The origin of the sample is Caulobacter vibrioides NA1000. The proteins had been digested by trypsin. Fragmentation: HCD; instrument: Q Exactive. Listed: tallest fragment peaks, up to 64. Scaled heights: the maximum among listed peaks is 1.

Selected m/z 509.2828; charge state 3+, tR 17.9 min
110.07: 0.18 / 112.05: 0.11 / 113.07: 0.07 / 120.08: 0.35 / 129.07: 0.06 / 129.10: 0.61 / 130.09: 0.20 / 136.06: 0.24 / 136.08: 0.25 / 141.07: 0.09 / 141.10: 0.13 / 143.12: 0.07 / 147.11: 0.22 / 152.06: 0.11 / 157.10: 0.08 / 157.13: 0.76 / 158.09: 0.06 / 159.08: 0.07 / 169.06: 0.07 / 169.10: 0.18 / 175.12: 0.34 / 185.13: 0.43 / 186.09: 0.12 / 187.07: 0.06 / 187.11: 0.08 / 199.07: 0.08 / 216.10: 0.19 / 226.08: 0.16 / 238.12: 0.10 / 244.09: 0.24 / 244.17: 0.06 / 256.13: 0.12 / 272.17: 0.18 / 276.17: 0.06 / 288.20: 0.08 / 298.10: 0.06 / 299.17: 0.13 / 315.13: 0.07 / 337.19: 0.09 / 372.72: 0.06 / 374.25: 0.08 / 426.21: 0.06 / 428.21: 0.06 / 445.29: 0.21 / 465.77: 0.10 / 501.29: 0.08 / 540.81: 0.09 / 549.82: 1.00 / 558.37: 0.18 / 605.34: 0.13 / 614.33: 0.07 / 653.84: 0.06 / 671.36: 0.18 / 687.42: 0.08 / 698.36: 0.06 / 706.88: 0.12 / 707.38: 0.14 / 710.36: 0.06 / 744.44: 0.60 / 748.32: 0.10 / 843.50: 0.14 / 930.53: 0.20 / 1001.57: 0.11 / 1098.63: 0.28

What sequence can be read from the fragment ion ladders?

At charge 3+, a precursor m/z of 509.2828 gives a neutral mass of 1524.827 Da.

With water plus a proton (19.018) as the starting point, the y ladder from the C-terminus reads:
y1 147.11: +128.09 = K
y3 374.25: +227.14 = possibly A + R, or L/I + N, or Q + V
y4 445.29: +71.04 = A
y5 558.37: +113.08 = L/I
y6 687.42: +129.05 = E
y7 744.44: +57.02 = G
y8 843.50: +99.06 = V
y9 930.53: +87.03 = S
y10 1001.57: +71.04 = A
y11 1098.63: +97.06 = P
How far from the last y ion to MH+? 427.20 = residues not identified by this step

b-ion series, N-terminus onward, starting at 1.007 (a proton):
b2 185.13: +184.12 = possibly A + L/I
b3 299.17: +114.04 = N
b4 428.21: +129.04 = E

That gives [gap 184.12]NEPASVGELA[gap 227.14]K; these steps do not settle the rest. Each L may be isoleucine.

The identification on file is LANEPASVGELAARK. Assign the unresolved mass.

LA weighs 184.121, for the gap of 184.12.
AR weighs 227.138, for the gap of 227.14.
The peptide's calculated mass is 1524.826 Da.

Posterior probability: 99%
Interpreted peaks:
y(1)-18	129.10
y(1)-17	130.09
internal AS-18	141.07
internal PA-28	141.10
y(1)	147.11
internal VG	157.10
a(2)	157.13
internal AN-28	158.09
internal AS	159.08
internal GE-18	169.06
internal PA	169.10
b(2)	185.13
internal AN	186.09
internal GE	187.07
internal SV	187.11
internal NE-28	216.10
internal NE-18	226.08
internal PAS-18	238.12
internal NE	244.09
internal PAS	256.13
b(3)	299.17
internal ANE	315.13
y(7)^2+	372.72
y(3)	374.25
b(4)	428.21
y(4)	445.29
y(9)^2+	465.77
y(10)^2+	501.29
y(11)-18^2+	540.81
y(11)^2+	549.82
y(5)	558.37
y(12)-18^2+	605.34
y(12)^2+	614.33
y(13)^2+	671.36
y(6)	687.42
y(14)-17^2+	698.36
y(14)^2+	706.88
y(14)^2+ isotope	707.38
y(7)	744.44
y(8)	843.50
y(9)	930.53
y(10)	1001.57
y(11)	1098.63